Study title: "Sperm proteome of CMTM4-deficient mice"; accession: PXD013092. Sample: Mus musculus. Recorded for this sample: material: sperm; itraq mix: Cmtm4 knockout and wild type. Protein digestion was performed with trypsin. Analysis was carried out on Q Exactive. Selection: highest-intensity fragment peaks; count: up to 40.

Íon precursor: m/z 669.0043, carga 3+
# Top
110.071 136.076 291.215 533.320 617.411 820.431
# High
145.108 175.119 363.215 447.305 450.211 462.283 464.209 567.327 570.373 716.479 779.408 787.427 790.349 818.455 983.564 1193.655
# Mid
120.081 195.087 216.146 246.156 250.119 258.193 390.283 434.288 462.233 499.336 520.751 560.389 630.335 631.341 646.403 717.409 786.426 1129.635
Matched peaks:
291.22 → y1 +K[iTRAQ4plex]
567.33 → y3 +FE
779.41 → y5 +PD
258.19 → b1 +[iTRAQ4plex]-I
499.34 → b3 +QL
570.37 → b4 +A
717.41 → b5 +M[Oxidation]
120.08 → imm F
136.08 → imm Y
145.11 → cleaved tag
Best match: [iTRAQ4plex]-IQLAM[Oxidation]VC[Carbamidomethyl]YSPDFEK[iTRAQ4plex], 0.99
Chemical formula: C84[13C]6H141N19[15N]2O26S2
Calculated monoisotopic mass: 2003.9940 Da
Mass error: -1.5 ppm
Share of listed intensity explained: 26%
Backbone bonds with an ion: 7 of 13
Protein: Glutathione S-transferase Mu 2 (Gstm2, P15626)
Taxon: Mus musculus